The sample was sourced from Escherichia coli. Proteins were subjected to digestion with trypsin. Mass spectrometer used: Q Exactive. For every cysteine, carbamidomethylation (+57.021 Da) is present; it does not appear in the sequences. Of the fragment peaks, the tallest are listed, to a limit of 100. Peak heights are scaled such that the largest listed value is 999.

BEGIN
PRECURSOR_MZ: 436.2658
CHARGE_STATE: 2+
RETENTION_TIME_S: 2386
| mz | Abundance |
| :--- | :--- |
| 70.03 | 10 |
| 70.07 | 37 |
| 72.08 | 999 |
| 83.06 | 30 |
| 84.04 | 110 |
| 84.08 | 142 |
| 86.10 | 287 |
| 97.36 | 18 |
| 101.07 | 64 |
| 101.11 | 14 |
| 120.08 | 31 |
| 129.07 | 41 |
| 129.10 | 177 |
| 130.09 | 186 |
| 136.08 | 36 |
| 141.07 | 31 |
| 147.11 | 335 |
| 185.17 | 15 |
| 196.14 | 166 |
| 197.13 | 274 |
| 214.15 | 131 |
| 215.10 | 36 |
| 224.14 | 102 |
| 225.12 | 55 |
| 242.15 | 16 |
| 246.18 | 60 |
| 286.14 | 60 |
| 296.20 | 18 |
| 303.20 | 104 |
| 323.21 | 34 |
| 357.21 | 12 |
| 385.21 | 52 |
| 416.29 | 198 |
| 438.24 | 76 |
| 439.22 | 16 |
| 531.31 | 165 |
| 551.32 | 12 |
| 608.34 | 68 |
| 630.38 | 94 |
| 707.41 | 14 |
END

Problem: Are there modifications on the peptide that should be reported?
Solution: Modifications to report: none.

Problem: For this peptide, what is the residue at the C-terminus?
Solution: Lysine, K.

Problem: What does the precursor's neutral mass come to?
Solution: 870.517 Da; that is (m/z − 1.00728) times 2.

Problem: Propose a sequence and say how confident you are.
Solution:
* QLVDLGVK [0.99]

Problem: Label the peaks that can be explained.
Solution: y1 at 147.11; y2 at 246.18; y3 at 303.20; y4 at 416.29; y5 at 531.31; y6 at 630.38; b2 at 242.15; y1-H2O at 129.10; y1-NH3 at 130.09; b2-H2O at 224.14; b2-NH3 at 225.12; b3-H2O at 323.21; b4-H2O at 438.24; b4-NH3 at 439.22; b5-H2O at 551.32; b6-H2O at 608.34; b7-H2O at 707.41; a1 at 101.07; a2 at 214.15; internal VD at 215.10; internal DLG at 286.14; internal VDLG at 385.21; imm. V at 72.08; imm. Q-NH3 at 84.04; imm. K-NH3 at 84.08; imm. L/I at 86.10; imm. K at 101.11

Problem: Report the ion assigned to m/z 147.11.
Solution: At m/z 147.11 the ion is y1, which denotes the last residue (K), charge 1+.